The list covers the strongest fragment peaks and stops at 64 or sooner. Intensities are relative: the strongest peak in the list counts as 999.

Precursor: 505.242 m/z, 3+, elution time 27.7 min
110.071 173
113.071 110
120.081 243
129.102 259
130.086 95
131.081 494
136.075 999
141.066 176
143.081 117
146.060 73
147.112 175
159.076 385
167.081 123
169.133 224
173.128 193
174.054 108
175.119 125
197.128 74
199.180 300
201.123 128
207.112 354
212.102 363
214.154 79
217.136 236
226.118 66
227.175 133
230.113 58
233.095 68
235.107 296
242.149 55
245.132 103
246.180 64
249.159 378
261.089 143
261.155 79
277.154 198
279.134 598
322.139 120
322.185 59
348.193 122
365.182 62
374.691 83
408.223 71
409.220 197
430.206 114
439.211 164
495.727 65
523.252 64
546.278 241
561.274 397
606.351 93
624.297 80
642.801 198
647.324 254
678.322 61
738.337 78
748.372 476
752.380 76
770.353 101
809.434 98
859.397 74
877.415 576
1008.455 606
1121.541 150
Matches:
1. ASAYLME[Methyl]TAH[Oxidation]SFR [85%]
Chemical formula: C66H100N18O21S
Theoretical neutral mass: 1512.7031 Da
Share of listed intensity explained: 60%
Backbone bonds with an ion: 8 of 12
Observed mass: 1512.704 Da
Order not shown by the fragments: A1-S2, E7-H10
Fragment annotation: Imm-Y at 136.075; y8 at 1008.455; y7 at 877.415; a2 at 131.081; y9^2 at 561.274; b2 at 159.076; internal-YL-CO at 249.159; b3-H2O at 212.102; internal-AY-CO at 207.112; internal-AY at 235.107; Imm-F at 120.081; internal-LM-CO at 217.136; internal-YL at 277.154; y10^2 at 642.801; y3 at 409.220; b2-H2O at 141.066; Imm-H at 110.071; y7^2 at 439.211; y9 at 1121.541; y1 at 175.119; internal-AYL at 348.193; internal-SAY at 322.139; y7-H2O^2 at 430.206; internal-LM at 245.132; y7-H2O at 859.397; y8-H2O^2 at 495.727; y11^2 at 678.322; y2 at 322.185; b3 at 230.113

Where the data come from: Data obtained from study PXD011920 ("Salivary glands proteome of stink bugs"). Experimental condition: material: salivary glands (mature females); extract: soluble protein, trypsin digest. Digestion enzyme: trypsin. MS instrument: Q Exactive Plus.